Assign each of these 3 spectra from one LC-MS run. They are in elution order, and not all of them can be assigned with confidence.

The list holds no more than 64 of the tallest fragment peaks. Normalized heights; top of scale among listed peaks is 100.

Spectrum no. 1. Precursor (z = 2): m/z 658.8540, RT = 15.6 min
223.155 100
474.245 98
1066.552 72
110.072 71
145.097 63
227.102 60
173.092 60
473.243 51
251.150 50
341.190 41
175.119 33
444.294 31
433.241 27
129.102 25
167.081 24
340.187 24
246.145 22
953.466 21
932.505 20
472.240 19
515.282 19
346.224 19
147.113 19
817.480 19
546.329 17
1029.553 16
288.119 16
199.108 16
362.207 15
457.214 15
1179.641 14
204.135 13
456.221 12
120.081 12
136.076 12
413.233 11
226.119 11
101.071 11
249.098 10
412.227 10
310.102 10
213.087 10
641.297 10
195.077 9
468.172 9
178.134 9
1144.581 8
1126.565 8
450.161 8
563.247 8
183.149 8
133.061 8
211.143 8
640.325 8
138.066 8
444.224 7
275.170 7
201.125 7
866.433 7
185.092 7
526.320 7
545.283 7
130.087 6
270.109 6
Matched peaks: 175.12: y1 +R, 444.29: y4 +GIV, 866.43: y8, 953.47: y9 +S, 1066.55: y10 +I, 1179.64: y11 +I, 251.15: b2 +HI, 346.22: b3-H2O, 223.16: a2, 110.07: immonium H, 136.08: immonium Y
Putative IDs:
1) HIISGSYDGIVR (0.90)

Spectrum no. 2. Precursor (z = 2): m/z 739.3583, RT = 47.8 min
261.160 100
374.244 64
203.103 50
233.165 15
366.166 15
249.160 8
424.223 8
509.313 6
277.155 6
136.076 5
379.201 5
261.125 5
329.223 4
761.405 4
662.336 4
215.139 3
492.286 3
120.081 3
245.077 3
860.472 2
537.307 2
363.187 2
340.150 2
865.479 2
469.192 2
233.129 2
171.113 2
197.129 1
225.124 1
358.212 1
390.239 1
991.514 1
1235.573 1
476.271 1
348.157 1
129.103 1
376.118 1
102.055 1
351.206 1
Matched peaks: 363.19: y3 +TDK, 476.27: y4 +I, 662.34: y6 +GE, 761.41: y7 +V, 860.47: y8 +V, 991.51: y9 +M, 1235.57: y11 +DE, 129.10: y1-H2O, 225.12: b2-H2O, 340.15: b3-H2O, 469.19: b4-H2O, 102.06: a1, 215.14: a2
Putative IDs:
1) ELDEMVVGEITDK (0.90)

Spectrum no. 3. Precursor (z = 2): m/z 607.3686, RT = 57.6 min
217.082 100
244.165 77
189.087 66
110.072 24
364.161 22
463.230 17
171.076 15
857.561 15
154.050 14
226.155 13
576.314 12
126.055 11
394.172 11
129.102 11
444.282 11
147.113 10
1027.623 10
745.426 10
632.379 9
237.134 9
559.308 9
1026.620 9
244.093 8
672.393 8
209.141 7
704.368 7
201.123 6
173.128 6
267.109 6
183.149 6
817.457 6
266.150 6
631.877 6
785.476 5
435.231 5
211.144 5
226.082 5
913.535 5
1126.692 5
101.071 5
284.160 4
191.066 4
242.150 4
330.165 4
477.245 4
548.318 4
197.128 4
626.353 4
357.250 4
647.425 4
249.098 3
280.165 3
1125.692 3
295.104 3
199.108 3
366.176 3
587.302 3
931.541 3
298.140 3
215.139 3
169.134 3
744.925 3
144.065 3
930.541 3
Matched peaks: 647.43: y5, 857.56: y7 +PI, 244.09: b2 +QD, 226.08: b2-H2O, 101.07: a1
Putative IDs:
1) QDIPIVIIFR (0.30)

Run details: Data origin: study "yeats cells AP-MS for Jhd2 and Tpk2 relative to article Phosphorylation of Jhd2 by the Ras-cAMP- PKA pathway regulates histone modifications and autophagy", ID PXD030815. Species of origin: Saccharomyces cerevisiae. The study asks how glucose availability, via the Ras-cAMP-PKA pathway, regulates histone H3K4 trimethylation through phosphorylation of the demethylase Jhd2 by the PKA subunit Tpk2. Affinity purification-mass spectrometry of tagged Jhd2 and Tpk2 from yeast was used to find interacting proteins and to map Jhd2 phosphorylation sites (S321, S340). Proteins were digested with trypsin. Spectra from Q Exactive HF, fragmentation method HCD.